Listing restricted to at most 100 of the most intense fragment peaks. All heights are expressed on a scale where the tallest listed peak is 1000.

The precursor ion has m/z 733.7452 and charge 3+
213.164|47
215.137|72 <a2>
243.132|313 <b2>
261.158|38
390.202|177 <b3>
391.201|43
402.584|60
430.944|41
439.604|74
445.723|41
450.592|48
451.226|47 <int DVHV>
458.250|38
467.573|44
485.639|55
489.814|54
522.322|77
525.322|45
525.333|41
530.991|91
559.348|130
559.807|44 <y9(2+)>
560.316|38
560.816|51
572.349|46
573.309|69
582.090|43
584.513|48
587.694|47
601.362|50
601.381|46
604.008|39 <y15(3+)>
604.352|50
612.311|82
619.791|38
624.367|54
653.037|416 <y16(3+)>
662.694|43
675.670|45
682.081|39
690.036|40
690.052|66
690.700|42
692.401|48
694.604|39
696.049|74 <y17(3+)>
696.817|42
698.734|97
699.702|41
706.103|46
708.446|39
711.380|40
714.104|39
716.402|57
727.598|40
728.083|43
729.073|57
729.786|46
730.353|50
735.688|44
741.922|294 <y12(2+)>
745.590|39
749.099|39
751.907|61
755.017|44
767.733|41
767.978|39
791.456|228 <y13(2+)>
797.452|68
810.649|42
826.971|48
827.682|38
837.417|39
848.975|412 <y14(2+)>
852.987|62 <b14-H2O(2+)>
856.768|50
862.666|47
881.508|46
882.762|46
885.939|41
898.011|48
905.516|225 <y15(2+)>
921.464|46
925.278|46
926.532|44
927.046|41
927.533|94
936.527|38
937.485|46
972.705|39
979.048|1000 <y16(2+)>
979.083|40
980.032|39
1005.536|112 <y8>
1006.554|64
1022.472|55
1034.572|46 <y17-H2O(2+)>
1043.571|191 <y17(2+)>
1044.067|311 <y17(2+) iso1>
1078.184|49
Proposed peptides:
- LEFIDVHVKLPRFKIEES	good
Mods: none
Formula: C103H163N25O28
Theoretical neutral mass: 2198.2099 Da
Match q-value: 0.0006
Measured neutral mass: 2198.214 Da
Residues the ladder does not order: H7-K9, P11-S18

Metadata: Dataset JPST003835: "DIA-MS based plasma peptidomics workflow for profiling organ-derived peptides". Sample source (organism): Mus musculus. Sample details: material: pancreas; extract: endogenous peptide extract. The spectra come from peptides that were not subjected to protease digestion. Data acquired on timsTOF HT.